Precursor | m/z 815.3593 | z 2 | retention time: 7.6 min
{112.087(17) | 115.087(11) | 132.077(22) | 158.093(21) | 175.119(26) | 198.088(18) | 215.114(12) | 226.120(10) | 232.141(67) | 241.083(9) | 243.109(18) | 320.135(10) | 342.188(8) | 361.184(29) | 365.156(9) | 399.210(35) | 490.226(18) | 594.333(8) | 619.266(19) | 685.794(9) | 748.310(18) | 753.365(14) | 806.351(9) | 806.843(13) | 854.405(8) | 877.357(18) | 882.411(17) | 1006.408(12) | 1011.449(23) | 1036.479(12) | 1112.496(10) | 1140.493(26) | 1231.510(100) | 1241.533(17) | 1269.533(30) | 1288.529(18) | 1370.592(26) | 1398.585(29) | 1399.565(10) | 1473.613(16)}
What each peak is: 175.119 -> y1, 232.141 -> y2, 361.184 -> y3, 490.226 -> y4, 619.266 -> y5, 748.310 -> y6, 877.357 -> y7, 1006.408 -> y8, 1231.510 -> y10, 243.109 -> b2, 399.210 -> b3, 753.365 -> b6, 882.411 -> b7, 1011.449 -> b8, 1140.493 -> b9, 1269.533 -> b10, 1398.585 -> b11, 158.093 -> y1-NH3, 1370.592 -> y11-NH3, 685.794 -> y11-NH3 2+, 215.114 -> a2, 1112.496 -> a9, 1241.533 -> a10, 806.351 -> precursor-H2O 2+, 806.843 -> precursor-NH3 2+, 226.120 -> internal PQ, 112.087 -> imm R-NH3
Sequences that fit:
#1 [Carbamidomethyl]-GQRPQEEEEEEGR (more likely than not)
Precursor neutral mass: 1628.704 Da

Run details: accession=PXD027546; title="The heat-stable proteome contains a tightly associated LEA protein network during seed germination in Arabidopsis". Biological source: Arabidopsis thaliana. Sample conditions: strain: Col-0; genotype: wild type; extract: heat-stable protein fraction. The digestion used trypsin. Fragmentation was carried out by HCD, with Q Exactive HF as the instrument.